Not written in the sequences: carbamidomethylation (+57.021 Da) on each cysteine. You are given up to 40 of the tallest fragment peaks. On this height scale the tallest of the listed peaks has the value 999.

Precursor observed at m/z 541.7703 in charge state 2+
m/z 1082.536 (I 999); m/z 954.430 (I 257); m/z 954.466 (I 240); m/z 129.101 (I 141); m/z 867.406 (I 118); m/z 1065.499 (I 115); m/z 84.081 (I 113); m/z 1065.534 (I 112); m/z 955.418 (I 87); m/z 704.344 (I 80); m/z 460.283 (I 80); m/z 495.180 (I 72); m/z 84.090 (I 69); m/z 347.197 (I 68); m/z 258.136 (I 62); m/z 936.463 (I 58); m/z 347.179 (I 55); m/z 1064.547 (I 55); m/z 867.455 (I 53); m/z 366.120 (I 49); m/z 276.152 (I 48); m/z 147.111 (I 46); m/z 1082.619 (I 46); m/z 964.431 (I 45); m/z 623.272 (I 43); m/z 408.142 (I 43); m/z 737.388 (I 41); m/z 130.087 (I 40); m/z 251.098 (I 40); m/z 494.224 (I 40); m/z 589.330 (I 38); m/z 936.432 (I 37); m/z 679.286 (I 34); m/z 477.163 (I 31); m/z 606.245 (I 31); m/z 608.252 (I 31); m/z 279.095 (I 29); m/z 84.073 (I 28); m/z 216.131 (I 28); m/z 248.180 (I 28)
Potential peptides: {"KSYDEIAEK": 0.99}
Elemental formula: C47H75N11O18
Calculated monoisotopic mass: 1081.5292 Da
Protein match: DNA-directed RNA polymerase subunit alpha (rpoA, P56001)
What each peak is:
1082.536  p
954.430  y8
129.101  y1-H2O
867.406  y7
84.081  Imm-K-NH3
704.344  y6
460.283  y4
347.197  y3
276.152  y2
147.111  y1
623.272  b5
408.142  YDE internal
130.087  y1-NH3
494.224  b4
589.330  y5
936.432  b8
606.245  b5-NH3
216.131  b2

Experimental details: The sample: organism: Helicobacter pylori. Digestion of the proteins employed trypsin.